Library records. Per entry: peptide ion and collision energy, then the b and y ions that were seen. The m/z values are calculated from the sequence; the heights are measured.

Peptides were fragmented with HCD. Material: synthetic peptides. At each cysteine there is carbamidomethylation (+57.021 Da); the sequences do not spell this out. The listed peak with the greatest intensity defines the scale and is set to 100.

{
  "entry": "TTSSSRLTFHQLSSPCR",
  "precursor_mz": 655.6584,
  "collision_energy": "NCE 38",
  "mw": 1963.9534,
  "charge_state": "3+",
  "mz": [719.350, 175.119, 606.266, 847.409, 981.500, 623.812, 519.234, 1118.559, 432.202, 881.936, 203.103, 834.432, 932.460],
  "intensity": [100, 90, 87, 59, 55, 28, 26, 26, 26, 25, 17, 17, 11],
  "annotation": ["y6", "y1", "y5", "y7", "b9", "b11²⁺", "y4", "b10", "y3", "y15²⁺", "b2", "b8", "y16²⁺"]
}

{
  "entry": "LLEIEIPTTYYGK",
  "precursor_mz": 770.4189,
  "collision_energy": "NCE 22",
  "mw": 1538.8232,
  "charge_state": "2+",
  "mz": [829.409, 356.218, 227.175, 1071.536, 598.345, 711.429, 942.493, 1184.620, 1313.662, 469.302, 657.335, 204.134, 713.877, 147.113, 367.198, 530.261],
  "intensity": [100, 50, 40, 38, 37, 34, 31, 20, 19, 18, 10, 7, 6, 5, 5, 3],
  "annotation": ["y7", "b3", "b2", "y9", "b5", "b6", "y8", "y10", "y11", "b4", "y11²⁺", "y2", "y12²⁺", "y1", "y3", "y4"]
}

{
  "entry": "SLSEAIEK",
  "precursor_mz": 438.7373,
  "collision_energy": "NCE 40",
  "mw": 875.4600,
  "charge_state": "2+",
  "mz": [276.155, 676.351, 147.113, 201.123, 460.277, 389.239, 589.319, 789.435],
  "intensity": [100, 74, 63, 53, 52, 42, 12, 2],
  "annotation": ["y2", "y6", "y1", "b2", "y4", "y3", "y5", "y7"]
}

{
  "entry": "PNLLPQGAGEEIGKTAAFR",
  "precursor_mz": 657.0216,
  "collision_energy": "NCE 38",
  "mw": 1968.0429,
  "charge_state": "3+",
  "mz": [212.103, 325.187, 175.119, 750.426, 766.397, 863.510, 1306.675, 1178.616, 565.309, 992.552, 848.462, 464.262, 1249.654, 653.841, 322.187],
  "intensity": [100, 91, 50, 34, 30, 20, 20, 19, 17, 12, 10, 8, 7, 6, 5],
  "annotation": ["b2", "b3", "y1", "y7", "y15²⁺", "y8", "y13", "y11", "y5", "y9", "b9", "y4", "y12", "y13²⁺", "y2"]
}

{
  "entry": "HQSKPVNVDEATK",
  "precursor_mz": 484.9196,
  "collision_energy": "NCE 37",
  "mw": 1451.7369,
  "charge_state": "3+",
  "mz": [266.125, 248.160, 147.113, 776.378, 563.267, 319.198, 481.252, 448.240, 289.656, 662.336, 503.259, 972.500, 353.157, 339.190, 875.447, 567.781, 677.373, 445.746, 486.753, 396.212, 791.416, 241.130, 603.299, 594.317, 438.227, 890.484, 550.801, 1005.511, 1134.554],
  "intensity": [100, 58, 57, 57, 55, 39, 39, 38, 35, 34, 30, 28, 23, 19, 17, 13, 12, 10, 10, 7, 7, 5, 4, 4, 2, 2, 2, 1, 1],
  "annotation": ["b2", "y2", "y1", "y7", "y5", "y3", "b4", "y4", "b5²⁺", "y6", "b9²⁺", "y9", "b3", "b6²⁺", "y8", "b10²⁺", "b6", "b8²⁺", "y9²⁺", "b7²⁺", "b7", "b4²⁺", "b11²⁺", "y11²⁺", "y8²⁺", "b8", "y10²⁺", "b9", "b10"]
}

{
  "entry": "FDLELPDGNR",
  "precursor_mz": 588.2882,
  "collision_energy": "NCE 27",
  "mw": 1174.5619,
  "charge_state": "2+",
  "mz": [558.263, 671.347, 800.390, 263.103, 505.229, 376.187, 913.474, 346.183, 618.313, 1028.501, 457.241, 336.177, 461.210, 279.635, 175.119, 289.162, 715.366, 400.698],
  "intensity": [100, 34, 23, 21, 20, 14, 14, 10, 7, 5, 4, 3, 2, 1, 1, 1, 1, 1],
  "annotation": ["y5", "y6", "y7", "b2", "b4", "b3", "y8", "y3", "b5", "y9", "y8²⁺", "y6²⁺", "y4", "y5²⁺", "y1", "y2", "b6", "y7²⁺"]
}

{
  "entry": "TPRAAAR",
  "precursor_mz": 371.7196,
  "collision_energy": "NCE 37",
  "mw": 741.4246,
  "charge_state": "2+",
  "mz": [175.119, 388.230, 321.196, 317.193, 497.283, 246.156, 272.669],
  "intensity": [100, 71, 33, 23, 13, 4, 3],
  "annotation": ["y1", "y4", "y6²⁺", "y3", "b5", "y2", "y5²⁺"]
}

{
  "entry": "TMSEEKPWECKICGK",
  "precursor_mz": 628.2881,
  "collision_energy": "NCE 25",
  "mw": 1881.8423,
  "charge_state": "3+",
  "mz": [825.884, 233.095, 717.847, 782.368, 1177.549, 653.326, 589.278, 891.405, 383.191, 364.165, 320.127, 765.375, 477.249, 605.344, 204.134, 894.417, 449.170, 1118.482, 578.213, 147.113, 760.350, 706.308, 868.876, 303.176, 1080.496, 840.365, 447.712, 989.440, 1305.644, 559.745],
  "intensity": [100, 15, 6, 6, 5, 5, 4, 4, 3, 2, 2, 2, 2, 1, 1, 1, 1, 1, 1, 1, 1, 1, 1, 1, 1, 1, 1, 1, 1, 1],
  "annotation": ["y13²⁺", "b2", "y11²⁺", "y12²⁺", "y9", "y10²⁺", "y9²⁺", "y14²⁺", "y6²⁺", "y3", "b3", "y6", "y4", "y5", "y2", "y7", "b4", "b9", "b5", "y1", "b12²⁺", "b6", "b14²⁺", "y5²⁺", "y8", "b13²⁺", "y7²⁺", "b8", "y10", "b9²⁺"]
}

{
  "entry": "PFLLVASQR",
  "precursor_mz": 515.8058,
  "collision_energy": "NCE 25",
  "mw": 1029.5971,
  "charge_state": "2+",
  "mz": [786.483, 245.128, 560.315, 673.399, 358.213, 461.247, 471.297, 933.552, 570.365, 390.210, 641.402, 303.178, 175.119, 467.279, 728.434, 393.745, 337.203],
  "intensity": [100, 74, 73, 71, 62, 48, 30, 27, 16, 15, 6, 3, 2, 2, 1, 1, 1],
  "annotation": ["y7", "b2", "y5", "y6", "b3", "y4", "b4", "y8", "b5", "y3", "b6", "y2", "y1", "y8²⁺", "b7", "y7²⁺", "y6²⁺"]
}

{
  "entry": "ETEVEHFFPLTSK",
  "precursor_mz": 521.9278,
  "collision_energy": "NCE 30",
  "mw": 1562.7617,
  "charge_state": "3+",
  "mz": [545.329, 602.822, 488.766, 667.343, 553.287, 839.466, 692.398, 335.193, 273.168, 234.145, 717.867, 448.277, 147.113, 976.525, 231.098, 1105.568, 346.703, 709.335],
  "intensity": [100, 61, 53, 46, 42, 38, 31, 28, 27, 20, 14, 14, 11, 7, 7, 3, 1, 1],
  "annotation": ["y5", "y10²⁺", "y8²⁺", "y11²⁺", "y9²⁺", "y7", "y6", "y3", "y5²⁺", "y2", "y12²⁺", "y4", "y1", "y8", "b2", "y9", "y6²⁺", "b12²⁺"]
}

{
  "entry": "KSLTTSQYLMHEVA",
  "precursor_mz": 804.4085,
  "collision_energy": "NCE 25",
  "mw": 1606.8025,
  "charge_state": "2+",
  "mz": [710.350, 759.885, 645.829, 1153.592, 455.225, 746.404, 1022.552, 586.265, 696.845, 909.468, 1178.551, 1077.503, 1279.599, 699.349, 862.413, 216.134, 430.266, 1479.715, 329.218, 990.471, 531.314, 1290.651, 318.166, 618.346, 1392.683, 511.779, 189.123],
  "intensity": [100, 76, 29, 16, 13, 9, 7, 7, 6, 4, 4, 4, 4, 3, 3, 3, 3, 3, 3, 2, 2, 2, 1, 1, 1, 1, 1],
  "annotation": ["b12²⁺", "b13²⁺", "b11²⁺", "b10", "y4", "b7", "b9", "y5", "y12²⁺", "b8", "y10", "y9", "y11", "y6", "y7", "b2", "b4", "y13", "b3", "y8", "b5", "b11", "y3", "b6", "y12", "b9²⁺", "y2"]
}

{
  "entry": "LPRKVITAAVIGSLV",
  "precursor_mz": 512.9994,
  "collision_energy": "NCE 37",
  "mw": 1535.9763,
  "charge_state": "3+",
  "mz": [525.345, 475.811, 118.086, 231.170, 1049.683, 950.615, 440.292, 581.887, 707.493, 594.409, 610.398, 879.577, 211.144, 367.245, 808.540, 404.774, 710.456, 354.250, 488.308, 653.914],
  "intensity": [100, 91, 85, 27, 24, 21, 17, 11, 10, 9, 7, 6, 5, 4, 4, 3, 3, 3, 3, 3],
  "annotation": ["b10²⁺", "b9²⁺", "y1", "y2", "b10", "b9", "b8²⁺", "b11²⁺", "b6", "b5", "b12²⁺", "b8", "b2", "b3", "b7", "b7²⁺", "b14²⁺", "b6²⁺", "y5", "b13²⁺"]
}